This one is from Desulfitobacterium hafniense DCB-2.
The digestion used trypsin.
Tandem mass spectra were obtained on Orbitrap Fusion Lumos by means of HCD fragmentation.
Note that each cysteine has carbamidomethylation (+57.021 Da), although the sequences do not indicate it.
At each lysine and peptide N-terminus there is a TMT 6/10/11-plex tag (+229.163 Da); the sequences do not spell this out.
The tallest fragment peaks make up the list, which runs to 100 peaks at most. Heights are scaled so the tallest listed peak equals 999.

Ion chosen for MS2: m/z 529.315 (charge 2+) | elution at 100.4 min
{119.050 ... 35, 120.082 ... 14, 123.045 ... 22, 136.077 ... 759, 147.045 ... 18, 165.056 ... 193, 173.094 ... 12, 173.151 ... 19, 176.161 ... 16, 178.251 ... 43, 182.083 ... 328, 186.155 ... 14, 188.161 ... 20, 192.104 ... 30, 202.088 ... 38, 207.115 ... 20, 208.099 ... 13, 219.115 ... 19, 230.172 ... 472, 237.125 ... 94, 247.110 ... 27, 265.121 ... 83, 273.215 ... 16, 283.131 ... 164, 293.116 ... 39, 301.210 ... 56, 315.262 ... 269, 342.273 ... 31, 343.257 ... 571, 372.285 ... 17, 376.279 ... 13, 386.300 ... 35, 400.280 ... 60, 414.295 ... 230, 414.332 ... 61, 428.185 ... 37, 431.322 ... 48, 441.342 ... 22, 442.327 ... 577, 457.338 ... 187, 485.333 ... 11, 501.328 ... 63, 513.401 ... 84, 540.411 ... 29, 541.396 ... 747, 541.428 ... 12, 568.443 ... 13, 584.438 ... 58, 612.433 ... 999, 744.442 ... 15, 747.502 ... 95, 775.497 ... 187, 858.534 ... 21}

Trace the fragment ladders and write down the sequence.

The precursor has m/z 529.315 and charge 2+, which gives a neutral mass of 1056.615 Da.

b-ion ladder, read starting at the N-terminus, from a single proton (1.007):
b1 343.257: +342.250 = L/I with the terminal +229.16
b2 442.327: +99.070 = V
b3 541.396: +99.069 = V
b4 612.433: +71.037 = A
b5 775.497: +163.064 = Y
Whole peptide (MH+, less water) minus the last b ion: 264.12 = a gap, perhaps T + Y

What the steps support is LVVAY[gap 264.12]; they leave the rest open. Leu and Ile weigh the same, so both are written L.

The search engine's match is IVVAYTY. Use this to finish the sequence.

264.12 Da is TY, whose residues add up to 264.111.
Peptide mass: 1056.606 Da (calculated).

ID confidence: 99%
Peak annotations:
mz,ion
136.077,immonium Y
182.083,y1
230.172,intact tag
265.121,y2-H2O
283.131,y2
315.262,a1
343.257,b1
414.332,a2
428.185,y3-H2O
442.327,b2
513.401,a3
541.396,b3
584.438,a4
612.433,b4
747.502,a5
775.497,b5
858.534,b6-H2O